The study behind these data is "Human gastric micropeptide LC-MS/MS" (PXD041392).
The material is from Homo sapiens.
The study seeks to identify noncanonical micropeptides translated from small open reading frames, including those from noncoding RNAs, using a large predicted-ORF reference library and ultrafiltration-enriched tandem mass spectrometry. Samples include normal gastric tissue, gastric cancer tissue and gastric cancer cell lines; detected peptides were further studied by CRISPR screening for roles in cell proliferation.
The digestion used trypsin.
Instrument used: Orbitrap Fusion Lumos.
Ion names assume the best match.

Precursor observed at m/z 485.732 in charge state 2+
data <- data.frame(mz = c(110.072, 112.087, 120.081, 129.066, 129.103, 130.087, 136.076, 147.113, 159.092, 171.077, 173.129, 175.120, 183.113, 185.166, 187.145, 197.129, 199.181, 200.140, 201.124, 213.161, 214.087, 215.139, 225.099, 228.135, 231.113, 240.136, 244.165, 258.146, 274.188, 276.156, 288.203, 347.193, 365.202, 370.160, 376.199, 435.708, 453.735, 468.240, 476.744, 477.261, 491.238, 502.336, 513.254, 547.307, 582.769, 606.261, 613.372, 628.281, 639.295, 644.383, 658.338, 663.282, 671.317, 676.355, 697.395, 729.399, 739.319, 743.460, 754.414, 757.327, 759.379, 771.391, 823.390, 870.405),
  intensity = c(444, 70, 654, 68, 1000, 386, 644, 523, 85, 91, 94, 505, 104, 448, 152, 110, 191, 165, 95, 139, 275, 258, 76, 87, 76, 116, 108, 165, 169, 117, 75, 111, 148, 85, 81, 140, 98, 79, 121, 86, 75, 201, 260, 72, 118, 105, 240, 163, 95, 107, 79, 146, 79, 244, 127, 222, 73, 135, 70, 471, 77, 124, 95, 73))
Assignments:
* 147.113 = y1 +K
* 276.156 = y2 +E
* 347.193 = y3 +A
* 547.307 = y5 +TV
* 676.355 = y6 +E
* 823.390 = y7 +M[Oxidation]
* 129.103 = y1-18
* 130.087 = y1-17
* 258.146 = y2-18
* 658.338 = y6-18
* 231.113 = b2-64
* 606.261 = b5-18
* 453.735 = parent-64^2
* 120.081 = immonium F
First choice: FM[Oxidation]ETVAEK [confident, 99%]
Modifications: oxidation on M2
Molecular formula: C42H67N9O15S
Theoretical neutral mass: 969.4477 Da
Intensity explained: 31%
Cleavages seen: 6 of 7
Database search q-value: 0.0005
Protein match: Clusterin (CLU, P10909)
Organism: Homo sapiens
Residues the ladder does not order: T4-V5